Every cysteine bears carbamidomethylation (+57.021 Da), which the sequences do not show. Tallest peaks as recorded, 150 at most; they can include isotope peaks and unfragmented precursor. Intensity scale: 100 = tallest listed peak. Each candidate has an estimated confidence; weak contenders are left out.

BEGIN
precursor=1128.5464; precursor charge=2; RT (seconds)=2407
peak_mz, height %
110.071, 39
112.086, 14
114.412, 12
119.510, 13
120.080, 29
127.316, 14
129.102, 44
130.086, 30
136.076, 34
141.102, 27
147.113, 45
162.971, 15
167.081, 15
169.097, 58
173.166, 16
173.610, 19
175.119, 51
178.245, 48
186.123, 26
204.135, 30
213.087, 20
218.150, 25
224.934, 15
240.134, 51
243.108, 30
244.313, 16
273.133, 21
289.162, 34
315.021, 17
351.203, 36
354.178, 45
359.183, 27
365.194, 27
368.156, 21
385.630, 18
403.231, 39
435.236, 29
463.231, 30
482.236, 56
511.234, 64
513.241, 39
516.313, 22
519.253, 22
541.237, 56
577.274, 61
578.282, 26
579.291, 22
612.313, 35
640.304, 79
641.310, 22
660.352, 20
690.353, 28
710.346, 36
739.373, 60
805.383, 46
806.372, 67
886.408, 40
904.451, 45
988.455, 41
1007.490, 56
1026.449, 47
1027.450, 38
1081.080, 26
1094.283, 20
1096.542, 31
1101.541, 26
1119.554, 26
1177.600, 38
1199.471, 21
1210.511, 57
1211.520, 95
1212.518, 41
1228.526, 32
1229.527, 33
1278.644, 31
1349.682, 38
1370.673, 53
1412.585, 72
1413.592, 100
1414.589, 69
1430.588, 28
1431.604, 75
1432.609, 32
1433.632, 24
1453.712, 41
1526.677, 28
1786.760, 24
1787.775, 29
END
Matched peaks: H immonium = 110.071, F immonium = 120.080, y1-H2O = 129.102, y1-NH3 = 130.086, y1 = 147.113, y2-H2O = 186.123, y2 = 204.135, y3 = 351.203, y4 = 511.234, a6 = 513.241, b6 = 541.237, a7 = 612.313, b7 = 640.304, b7 13C = 641.310, b8 = 739.373, b9 = 886.408, y9 = 988.455, parent-CH4SO++ = 1096.542, y10 = 1101.541, y13 = 1370.673, y14-CH4SO = 1453.712
Best candidate: TASGSHVVM(ox)PATIGSFSVCFGK (90%)
Mods: oxidation on M9 | Molecular formula: C98H154N26O31S2 | Calculated mass: 2255.0715 Da | Mass error: +3.0 ppm | Matched intensity: 27% | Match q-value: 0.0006

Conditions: This one is from Prevotella intermedia ATCC 25611 = DSM 20706. Recorded for this sample: strain: ATCC 25611; medium: brain-heart infusion and tryptic soy broth with hemin, vitamin K and cysteine; time: 24 h growth. The proteins were cleaved with trypsin. The instrument in this experiment was Orbitrap Fusion Lumos.